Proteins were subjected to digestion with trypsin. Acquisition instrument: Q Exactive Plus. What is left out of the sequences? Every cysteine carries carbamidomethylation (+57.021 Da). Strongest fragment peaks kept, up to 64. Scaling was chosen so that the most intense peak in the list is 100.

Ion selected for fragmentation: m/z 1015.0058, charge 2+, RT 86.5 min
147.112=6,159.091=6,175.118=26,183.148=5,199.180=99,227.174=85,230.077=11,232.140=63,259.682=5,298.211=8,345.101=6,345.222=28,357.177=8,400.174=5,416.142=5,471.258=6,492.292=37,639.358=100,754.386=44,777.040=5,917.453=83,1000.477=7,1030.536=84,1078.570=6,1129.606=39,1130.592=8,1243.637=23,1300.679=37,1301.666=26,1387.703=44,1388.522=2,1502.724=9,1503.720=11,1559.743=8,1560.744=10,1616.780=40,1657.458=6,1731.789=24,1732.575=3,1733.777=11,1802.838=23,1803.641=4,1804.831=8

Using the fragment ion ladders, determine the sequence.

Given a precursor m/z of 1015.0058 and a charge of 2+, the neutral mass equals 2027.997 Da.

Starting from water plus a proton (19.018), the y series reads from the C-terminus:
y1 175.118: +156.100 = R
y2 232.140: +57.022 = G
y3 345.222: +113.082 = L/I
y4 492.292: +147.070 = F
y5 639.358: +147.066 = F
y6 754.386: +115.028 = D
y7 917.453: +163.067 = Y
y8 1030.536: +113.083 = L/I
y9 1129.606: +99.070 = V
y10 1243.637: +114.031 = N
y12 1387.703: +144.066 = a gap (could be G + S, in either order)
y13 1502.724: +115.021 = D
y14 1559.743: +57.019 = G
y15 1616.780: +57.037 = G
y16 1731.789: +115.009 = D
y17 1802.838: +71.049 = A
Going from the last y ion to the whole peptide (MH+): 226.17 = a mass that would fit L/I + L/I

b ladder, read from the N-terminal end, beginning with a proton (1.007):
b2 227.174: +226.167 = a mass that would fit L/I + L/I
b3 298.211: +71.037 = A

That gives [226.167 Da]ADGGD[144.066 Da]NVLYDFFLGR; these steps do not settle the rest. Any L could be I.

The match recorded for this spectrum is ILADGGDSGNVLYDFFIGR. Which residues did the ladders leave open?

The gap of 226.167 is IL, calculated 226.168.
The gap of 144.066 is SG, calculated 144.053.
The peptide's calculated mass is 2027.995 Da.

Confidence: 99%
Peak labels:
175.12  y1
199.18  a2
227.17  b2
230.08  int(DGG)
232.14  y2
298.21  b3
345.10  int(DGGD)
345.22  y3
357.18  int(LADG)
492.29  y4
639.36  y5
754.39  y6
917.45  y7
1030.54  y8
1129.61  y9
1243.64  y10
1300.68  y11
1387.70  y12
1502.72  y13
1503.72  y13 M+1
1559.74  y14
1560.74  y14 M+1
1616.78  y15
1731.79  y16
1802.84  y17